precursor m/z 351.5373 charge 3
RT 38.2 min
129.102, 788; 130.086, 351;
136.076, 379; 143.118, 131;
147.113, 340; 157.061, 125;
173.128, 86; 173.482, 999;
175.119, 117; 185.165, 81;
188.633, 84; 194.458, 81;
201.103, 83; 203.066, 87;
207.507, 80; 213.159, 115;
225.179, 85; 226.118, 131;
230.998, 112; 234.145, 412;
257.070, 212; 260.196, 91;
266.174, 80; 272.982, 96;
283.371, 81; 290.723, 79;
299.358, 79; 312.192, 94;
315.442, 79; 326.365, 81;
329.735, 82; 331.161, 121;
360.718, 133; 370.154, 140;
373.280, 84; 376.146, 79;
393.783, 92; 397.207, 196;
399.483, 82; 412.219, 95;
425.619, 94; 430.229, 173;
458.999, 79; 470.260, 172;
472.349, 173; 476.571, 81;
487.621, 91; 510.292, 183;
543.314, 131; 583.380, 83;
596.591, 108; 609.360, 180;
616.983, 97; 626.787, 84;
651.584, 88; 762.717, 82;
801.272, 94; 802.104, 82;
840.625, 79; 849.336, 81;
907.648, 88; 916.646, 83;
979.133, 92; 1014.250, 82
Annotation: 147.113 y1, 234.145 y2, 397.207 y3, 510.292 y4, 609.360 y5, 470.260 y8++, 543.314 b5, 129.102 y1-H2O, 130.086 y1-NH3, 360.718 y6-NH3++, 173.128 a2, 331.161 int. SDK, 430.229 int. SDKV, 136.076 immonium Y
Suggested sequence: LSDKVIYSK [0.99]
Modifications: none
Precursor error: -1.2 ppm
Share of listed intensity explained: 39%
Backbone bonds with an ion: 6 of 8
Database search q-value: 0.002
Taxon: Chlamydomonas reinhardtii

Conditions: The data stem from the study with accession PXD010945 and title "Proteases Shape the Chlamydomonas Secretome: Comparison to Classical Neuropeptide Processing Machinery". The sample analysed here came from Chlamydomonas reinhardtii. Digestion of the proteins employed trypsin. Instrument = Orbitrap Fusion; fragmentation = HCD.